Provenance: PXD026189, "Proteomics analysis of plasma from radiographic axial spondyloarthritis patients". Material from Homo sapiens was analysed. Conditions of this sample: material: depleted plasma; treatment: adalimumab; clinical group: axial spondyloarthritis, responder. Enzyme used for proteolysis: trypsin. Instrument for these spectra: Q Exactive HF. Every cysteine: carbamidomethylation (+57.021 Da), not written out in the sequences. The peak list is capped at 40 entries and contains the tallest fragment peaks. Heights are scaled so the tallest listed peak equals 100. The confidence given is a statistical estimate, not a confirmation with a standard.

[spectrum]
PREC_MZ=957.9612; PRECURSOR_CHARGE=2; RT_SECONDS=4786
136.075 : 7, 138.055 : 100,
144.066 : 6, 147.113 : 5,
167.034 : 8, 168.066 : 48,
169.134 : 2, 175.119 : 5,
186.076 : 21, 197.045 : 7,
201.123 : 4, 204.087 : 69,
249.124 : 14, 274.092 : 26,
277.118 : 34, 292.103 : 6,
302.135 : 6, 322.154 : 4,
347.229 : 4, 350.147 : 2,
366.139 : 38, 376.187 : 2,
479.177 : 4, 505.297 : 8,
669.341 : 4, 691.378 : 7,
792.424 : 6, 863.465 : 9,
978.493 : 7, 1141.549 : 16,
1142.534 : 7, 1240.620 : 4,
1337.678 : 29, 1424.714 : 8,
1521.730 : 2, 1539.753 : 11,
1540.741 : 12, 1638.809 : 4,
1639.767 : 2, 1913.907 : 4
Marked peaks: 147.11 y1 +K, 347.23 y3 +SL, 505.30 y5 +SA, 691.38 y6 +W, 792.42 y7 +T, 863.47 y8 +A, 978.49 y9 +N(deam), 1141.55 y10 +Y, 1240.62 y11 +V, 1337.68 y12 +P, 669.34 y12 2+, 1424.71 y13 +S, 1539.75 y14 +D, 1638.81 y15 +V, 277.12 b2 +FE, 376.19 b3 +V, 1521.73 y14-H2O, 249.12 a2, 302.14 int VDS, 136.08 Y immonium
Shortlist:
1. FEVDSPVYN(deam)ATWSASLK (firm)
Mods: deamidation on N9; Theoretical neutral mass: 1913.9047 Da; Matched intensity: 33%; Bonds covered: 13 of 16; Precursor neutral mass: 1913.908 Da